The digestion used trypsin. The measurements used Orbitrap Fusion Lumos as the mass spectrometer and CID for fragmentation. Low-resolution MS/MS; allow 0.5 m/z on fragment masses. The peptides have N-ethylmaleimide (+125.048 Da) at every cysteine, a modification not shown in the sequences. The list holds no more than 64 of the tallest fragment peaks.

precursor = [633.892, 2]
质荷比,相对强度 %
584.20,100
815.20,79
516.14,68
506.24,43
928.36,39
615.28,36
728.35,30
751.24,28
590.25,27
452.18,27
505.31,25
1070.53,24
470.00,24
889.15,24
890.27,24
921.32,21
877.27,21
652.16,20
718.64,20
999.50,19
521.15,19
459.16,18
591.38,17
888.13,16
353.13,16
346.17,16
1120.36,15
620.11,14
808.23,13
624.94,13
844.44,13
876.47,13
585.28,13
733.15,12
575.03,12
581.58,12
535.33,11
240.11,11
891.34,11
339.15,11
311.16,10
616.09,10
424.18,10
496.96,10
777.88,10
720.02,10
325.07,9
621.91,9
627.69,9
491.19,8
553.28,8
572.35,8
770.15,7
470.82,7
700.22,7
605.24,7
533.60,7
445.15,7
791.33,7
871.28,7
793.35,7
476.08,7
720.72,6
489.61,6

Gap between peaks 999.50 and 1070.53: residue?
They sit 71.03 apart, and that matches alanine (A) (residue mass 71.04).

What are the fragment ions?
a3 (240.11), a4 (311.16), b4 (339.15), y3 (346.17), a5 (424.18), b5 (452.18), y4 (459.16), y5 (516.14), b6-H2O (521.15), y12^2 (584.20), y6 (615.28), y6 13C (616.09), precursor-H2O^2 (624.94), b7 (652.16), y7 (728.35), b8 (751.24), b9-NH3 (791.33), b9 (808.23), y8 (815.20), b10 (921.32), y9 (928.36), y10 (999.50), y11 (1070.53)

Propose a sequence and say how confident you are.
VPAALSLVGLAQK, 0.99

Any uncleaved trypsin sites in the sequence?
No, none.

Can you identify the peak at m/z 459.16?
The peak at m/z 459.16 is y4: the last 4 residues (LAQK), charge 1+.

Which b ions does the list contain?
b4, b5, b7, b8, b9 and b10.